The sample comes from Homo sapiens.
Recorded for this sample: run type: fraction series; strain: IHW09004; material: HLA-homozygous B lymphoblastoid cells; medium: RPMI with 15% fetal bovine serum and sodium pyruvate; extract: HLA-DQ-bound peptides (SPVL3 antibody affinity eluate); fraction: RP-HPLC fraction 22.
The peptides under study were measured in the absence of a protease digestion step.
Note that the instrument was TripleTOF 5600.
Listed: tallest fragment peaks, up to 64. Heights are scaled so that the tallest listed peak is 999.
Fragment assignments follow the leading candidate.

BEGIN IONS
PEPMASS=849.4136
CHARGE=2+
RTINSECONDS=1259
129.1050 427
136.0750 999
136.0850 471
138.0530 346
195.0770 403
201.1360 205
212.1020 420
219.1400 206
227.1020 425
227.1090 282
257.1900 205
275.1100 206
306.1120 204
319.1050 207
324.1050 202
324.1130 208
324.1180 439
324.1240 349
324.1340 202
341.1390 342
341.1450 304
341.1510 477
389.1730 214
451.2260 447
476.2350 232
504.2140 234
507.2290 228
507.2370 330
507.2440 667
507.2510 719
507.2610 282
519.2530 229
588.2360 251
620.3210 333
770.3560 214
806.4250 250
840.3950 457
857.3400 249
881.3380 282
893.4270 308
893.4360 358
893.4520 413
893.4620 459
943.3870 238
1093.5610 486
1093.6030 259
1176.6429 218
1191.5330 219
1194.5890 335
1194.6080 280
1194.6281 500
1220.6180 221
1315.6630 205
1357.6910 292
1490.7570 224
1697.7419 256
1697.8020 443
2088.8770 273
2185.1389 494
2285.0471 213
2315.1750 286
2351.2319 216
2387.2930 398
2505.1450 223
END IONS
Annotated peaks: y5 507.2440 | y6 +L 620.3210 | y8 +SW 893.4360 | y10 +TV 1093.5610 | y11 +T 1194.6080 | b2 +NP 212.1020 | b3 +E 341.1450 | b4 +Y 504.2140 | b2-NH3 195.0770 | b3-NH3 324.1180 | b5-NH3 588.2360 | precursor-H2O++ 840.3950 | precursor 1697.8020 | immonium Y 136.0750
Proposed peptides: {"NPEYTTVSWLKDGTS": "almost certain"}
Chemical formula: C75H112N18O27 | Monoisotopic mass: 1696.7944 Da | Bond coverage: 7 of 14 | Measured neutral mass: 1696.813 Da